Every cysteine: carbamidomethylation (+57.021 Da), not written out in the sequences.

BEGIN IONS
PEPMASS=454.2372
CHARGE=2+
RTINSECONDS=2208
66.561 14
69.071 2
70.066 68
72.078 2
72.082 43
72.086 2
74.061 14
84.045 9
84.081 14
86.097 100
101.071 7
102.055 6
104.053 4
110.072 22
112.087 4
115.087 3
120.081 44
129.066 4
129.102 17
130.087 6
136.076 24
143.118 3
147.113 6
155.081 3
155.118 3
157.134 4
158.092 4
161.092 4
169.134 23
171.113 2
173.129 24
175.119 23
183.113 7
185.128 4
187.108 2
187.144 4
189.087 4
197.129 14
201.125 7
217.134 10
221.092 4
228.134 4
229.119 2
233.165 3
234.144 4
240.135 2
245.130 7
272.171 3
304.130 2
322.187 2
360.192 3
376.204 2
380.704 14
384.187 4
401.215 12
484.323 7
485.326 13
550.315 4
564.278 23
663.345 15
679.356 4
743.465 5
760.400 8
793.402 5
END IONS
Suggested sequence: FPVYPER - high
Elemental formula: C44H62N10O11
Calculated monoisotopic mass: 906.4600 Da
Error: -0.1 ppm
Explained intensity: 51%
From protein: Histidinol-phosphatase (MXAN_4223, Q1D4M5)
Residues: 160-166
Species: Myxococcus xanthus
Observed mass: 906.460 Da
Residues the ladder does not order: P5-E6
Fragment assignments: 70.066: imm P | 72.082: imm V | 84.045: imm E-H2O | 102.055: imm E | 112.087: imm R-NH3 | 120.081: imm F | 136.076: imm Y | 158.092: y1-NH3 | 169.134: int(PV-CO) | 175.119: y1 | 197.129: int(PV) | 217.134: a2 | 245.130: b2 | 360.192: int(PVY) | 380.704: y6²⁺ | 384.187: y3-NH3 | 401.215: y3 | 564.278: y4 | 663.345: y5 | 760.400: y6

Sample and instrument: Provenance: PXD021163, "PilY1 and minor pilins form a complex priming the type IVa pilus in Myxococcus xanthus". Organism(s): Myxococcus xanthus DK 1622. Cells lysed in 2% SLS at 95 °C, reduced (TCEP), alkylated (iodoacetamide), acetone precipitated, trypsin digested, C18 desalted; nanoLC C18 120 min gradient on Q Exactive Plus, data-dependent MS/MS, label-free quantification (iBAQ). Conditions of this sample: strain: DK1622 derivative. Protease for the digest: trypsin.